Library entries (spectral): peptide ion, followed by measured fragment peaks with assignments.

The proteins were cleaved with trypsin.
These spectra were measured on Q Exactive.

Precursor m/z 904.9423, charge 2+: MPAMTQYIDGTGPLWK
m/z: 159.091 Int.: 17 imm W
m/z: 229.099 Int.: 14 b_2
m/z: 288.172 Int.: 14
m/z: 300.137 Int.: 158 b_3
m/z: 328.533 Int.: 10
m/z: 333.191 Int.: 66 y_2
m/z: 340.673 Int.: 11
m/z: 348.425 Int.: 12
m/z: 383.174 Int.: 18
m/z: 393.107 Int.: 15
m/z: 401.188 Int.: 20
m/z: 403.179 Int.: 28 a_4
m/z: 431.182 Int.: 27 b_4
m/z: 513.477 Int.: 25
m/z: 529.240 Int.: 32 internal PAMTQ
m/z: 543.328 Int.: 49 y_4
m/z: 555.389 Int.: 28
m/z: 568.301 Int.: 33
m/z: 600.349 Int.: 97 y_5
m/z: 602.469 Int.: 33
m/z: 616.888 Int.: 45
m/z: 661.273 Int.: 36
m/z: 682.331 Int.: 35
m/z: 758.425 Int.: 384 y_7
m/z: 805.385 Int.: 62
m/z: 830.922 Int.: 154 y_15-NH3++
m/z: 841.885 Int.: 198
m/z: 873.452 Int.: 460 y_8
m/z: 986.535 Int.: 456 y_9
m/z: 1149.592 Int.: 657 y_10
m/z: 1378.708 Int.: 999 y_12
Confidence: very strong

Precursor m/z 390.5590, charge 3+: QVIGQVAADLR
m/z: 84.045 Int.: 35 imm Q-NH3
m/z: 84.081 Int.: 33
m/z: 86.097 Int.: 237 imm L/I
m/z: 101.071 Int.: 23 a_1
m/z: 110.071 Int.: 18
m/z: 115.087 Int.: 15
m/z: 120.081 Int.: 54
m/z: 129.102 Int.: 54
m/z: 130.086 Int.: 35
m/z: 134.993 Int.: 14
m/z: 136.075 Int.: 54
m/z: 141.066 Int.: 13
m/z: 143.118 Int.: 22 internal IG-CO
m/z: 147.112 Int.: 66
m/z: 149.023 Int.: 496
m/z: 156.113 Int.: 12
m/z: 159.091 Int.: 71
m/z: 167.033 Int.: 105
m/z: 167.081 Int.: 33
m/z: 171.113 Int.: 16 internal IG
m/z: 175.086 Int.: 29
m/z: 175.118 Int.: 71 y_1
m/z: 183.112 Int.: 56
m/z: 185.164 Int.: 19
m/z: 186.087 Int.: 47 internal GQ
m/z: 193.096 Int.: 19
m/z: 195.075 Int.: 27
m/z: 199.180 Int.: 54
m/z: 200.139 Int.: 55 a_2
m/z: 201.122 Int.: 11
m/z: 210.123 Int.: 40 b_2-H2O
m/z: 215.138 Int.: 14
m/z: 227.173 Int.: 12
m/z: 228.134 Int.: 93 b_2
m/z: 240.134 Int.: 48
m/z: 244.165 Int.: 44
m/z: 247.625 Int.: 39
m/z: 252.108 Int.: 37
m/z: 252.170 Int.: 54
m/z: 258.106 Int.: 36 internal AAD
m/z: 268.128 Int.: 23
m/z: 280.164 Int.: 57
m/z: 285.155 Int.: 30 internal GQV
m/z: 286.118 Int.: 22
m/z: 288.202 Int.: 923 y_2
m/z: 294.179 Int.: 48
m/z: 299.170 Int.: 102 internal IGQ
m/z: 316.113 Int.: 35
m/z: 324.190 Int.: 74 b_3-NH3
m/z: 333.191 Int.: 159
m/z: 341.217 Int.: 86 b_3
m/z: 343.638 Int.: 63
m/z: 349.186 Int.: 55
m/z: 353.219 Int.: 46
m/z: 381.211 Int.: 228 b_4-NH3
m/z: 398.238 Int.: 138 b_4
m/z: 403.229 Int.: 254 y_3
m/z: 415.264 Int.: 133
m/z: 474.266 Int.: 653 y_4
m/z: 508.286 Int.: 314 b_5-H2O
m/z: 526.296 Int.: 374 b_5
m/z: 545.303 Int.: 999 y_5
m/z: 553.274 Int.: 350
Confidence: very strong